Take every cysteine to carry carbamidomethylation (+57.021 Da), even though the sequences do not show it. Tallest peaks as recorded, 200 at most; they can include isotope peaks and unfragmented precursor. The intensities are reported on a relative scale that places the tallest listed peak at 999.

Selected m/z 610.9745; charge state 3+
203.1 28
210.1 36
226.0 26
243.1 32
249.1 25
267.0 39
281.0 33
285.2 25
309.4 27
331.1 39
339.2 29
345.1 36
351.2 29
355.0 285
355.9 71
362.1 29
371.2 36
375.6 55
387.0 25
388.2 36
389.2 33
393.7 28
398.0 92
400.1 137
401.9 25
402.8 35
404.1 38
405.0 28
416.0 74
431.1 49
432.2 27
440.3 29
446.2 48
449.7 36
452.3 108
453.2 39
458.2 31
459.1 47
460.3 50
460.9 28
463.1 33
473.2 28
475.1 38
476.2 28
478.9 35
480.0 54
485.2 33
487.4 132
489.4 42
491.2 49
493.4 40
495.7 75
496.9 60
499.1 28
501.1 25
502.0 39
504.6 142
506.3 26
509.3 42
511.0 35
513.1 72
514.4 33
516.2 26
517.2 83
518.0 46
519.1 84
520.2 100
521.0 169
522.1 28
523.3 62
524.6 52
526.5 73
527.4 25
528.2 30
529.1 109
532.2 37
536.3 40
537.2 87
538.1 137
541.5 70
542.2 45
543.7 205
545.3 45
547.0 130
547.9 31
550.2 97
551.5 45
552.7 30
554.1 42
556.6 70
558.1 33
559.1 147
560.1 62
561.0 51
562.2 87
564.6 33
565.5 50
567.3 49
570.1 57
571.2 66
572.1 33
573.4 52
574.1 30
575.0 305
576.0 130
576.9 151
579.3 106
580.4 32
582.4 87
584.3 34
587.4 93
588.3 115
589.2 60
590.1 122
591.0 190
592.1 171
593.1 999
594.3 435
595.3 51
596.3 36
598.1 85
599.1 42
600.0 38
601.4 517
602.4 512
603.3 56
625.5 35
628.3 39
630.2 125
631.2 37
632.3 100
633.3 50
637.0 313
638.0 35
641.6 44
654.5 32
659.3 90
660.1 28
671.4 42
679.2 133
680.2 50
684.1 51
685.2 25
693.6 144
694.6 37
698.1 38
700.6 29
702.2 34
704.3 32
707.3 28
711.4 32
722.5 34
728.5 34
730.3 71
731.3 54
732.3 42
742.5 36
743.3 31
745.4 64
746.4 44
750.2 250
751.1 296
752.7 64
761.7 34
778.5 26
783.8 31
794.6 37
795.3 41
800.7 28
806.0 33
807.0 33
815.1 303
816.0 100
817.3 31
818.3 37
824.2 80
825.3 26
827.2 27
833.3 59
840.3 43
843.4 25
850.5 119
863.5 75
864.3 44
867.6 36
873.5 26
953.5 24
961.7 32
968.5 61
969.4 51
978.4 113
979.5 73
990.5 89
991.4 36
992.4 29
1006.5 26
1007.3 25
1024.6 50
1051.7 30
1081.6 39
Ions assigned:
- y10++, 601.4
- y11++, 637.0
- y14++, 815.1
- y13++, 751.1
- y6, 750.2
- y14+++, 543.7
- b11++, 576.9
- b5, 559.1
- y12++, 693.6
- y5, 679.2
- b6, 630.2
- y15++, 850.5
- b12-H2O++, 632.3
- y4, 550.2
- y9++, 537.2
- b5 iso1, 560.1
- b9, 968.5
- y5 iso1, 680.2
- b4, 446.2
- b10, 1081.6
- b3, 331.1
- b6 iso1, 631.2
- b2, 203.1
Possible peptides: {"MAQDIAKPIIAENCEK": 0.99}
PTMs: only the fixed ones
Monoisotopic mass: 1829.9016 Da
Precursor mass error: +0.1 ppm
Bonds covered: 11 of 15
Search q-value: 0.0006
Residues whose order the peaks leave open: P8-I9, N13-K16

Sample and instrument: The digestion used trypsin. The spectra were recorded with CID fragmentation. Low-resolution MS/MS; allow 0.5 m/z on fragment masses.